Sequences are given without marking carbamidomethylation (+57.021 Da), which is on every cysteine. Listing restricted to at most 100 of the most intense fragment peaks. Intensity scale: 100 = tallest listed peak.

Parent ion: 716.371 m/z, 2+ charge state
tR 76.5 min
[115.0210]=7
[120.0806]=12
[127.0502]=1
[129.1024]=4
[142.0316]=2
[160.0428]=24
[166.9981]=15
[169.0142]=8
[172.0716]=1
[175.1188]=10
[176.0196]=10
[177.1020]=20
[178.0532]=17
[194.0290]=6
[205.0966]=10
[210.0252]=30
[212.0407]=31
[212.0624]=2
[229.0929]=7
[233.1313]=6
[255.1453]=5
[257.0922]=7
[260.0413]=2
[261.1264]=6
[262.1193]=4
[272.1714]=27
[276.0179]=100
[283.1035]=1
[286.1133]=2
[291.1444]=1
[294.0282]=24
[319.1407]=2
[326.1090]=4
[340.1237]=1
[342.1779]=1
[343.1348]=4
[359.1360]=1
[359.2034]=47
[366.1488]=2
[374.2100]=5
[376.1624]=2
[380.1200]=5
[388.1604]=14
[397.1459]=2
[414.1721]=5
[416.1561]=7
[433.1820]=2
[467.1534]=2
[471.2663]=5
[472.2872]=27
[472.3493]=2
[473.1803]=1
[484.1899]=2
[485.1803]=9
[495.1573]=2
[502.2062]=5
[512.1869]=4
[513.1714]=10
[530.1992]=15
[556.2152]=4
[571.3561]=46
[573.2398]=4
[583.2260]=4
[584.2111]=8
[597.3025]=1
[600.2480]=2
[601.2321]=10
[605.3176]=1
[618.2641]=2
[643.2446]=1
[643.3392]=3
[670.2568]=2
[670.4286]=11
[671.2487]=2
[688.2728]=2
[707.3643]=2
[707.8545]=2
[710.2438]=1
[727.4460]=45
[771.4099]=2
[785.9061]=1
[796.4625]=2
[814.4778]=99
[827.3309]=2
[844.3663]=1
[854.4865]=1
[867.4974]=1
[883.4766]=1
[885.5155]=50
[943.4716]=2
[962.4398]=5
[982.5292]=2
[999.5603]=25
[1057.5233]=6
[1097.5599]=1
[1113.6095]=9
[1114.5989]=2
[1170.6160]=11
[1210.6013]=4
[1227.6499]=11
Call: GFGGNNASGVVLSPR [99%]
Molecular formula: C61H98N20O20
Monoisotopic mass: 1430.7266 Da
Matched intensity: 55%
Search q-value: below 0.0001
Source protein: Beta-ketoacyl-[acyl-carrier-protein] synthase FabY (fabY, Q9HU15)
Position in protein: 534-548
Taxon: Pseudomonas aeruginosa
Measured neutral mass: 1430.727 Da
Peaks accounted for: imm. F (120.0806), int. GN (172.0716), y1 (175.1188), a2 (177.1020), b2 (205.0966), int. NN (229.0929), y2-NH3 (255.1453), b3 (262.1193), y2 (272.1714), int. GNN (286.1133), a4 (291.1444), b4 (319.1407), y3-NH3 (342.1779), int. GGNN (343.1348), y3 (359.2034), int. FGGN (376.1624), b5-NH3 (416.1561), b5 (433.1820), y4 (472.2872), b6-NH3 (530.1992), y5 (571.3561), b7-H2O (600.2480), b7-NH3 (601.2321), y13-H2O++ (605.3176), b7 (618.2641), y6 (670.4286), b8-NH3 (688.2728), parent-H2O++ (707.3643), parent-NH3++ (707.8545), y7 (727.4460), y8-H2O (796.4625), y8 (814.4778), b10-NH3 (844.3663), y9-H2O (867.4974), y9 (885.5155), y10-NH3 (982.5292), y10 (999.5603), y11 (1113.6095), y12 (1170.6160), y13 (1227.6499)

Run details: Species sampled: Pseudomonas aeruginosa PAO1. The digest was prepared with trypsin. These spectra were measured on Q Exactive.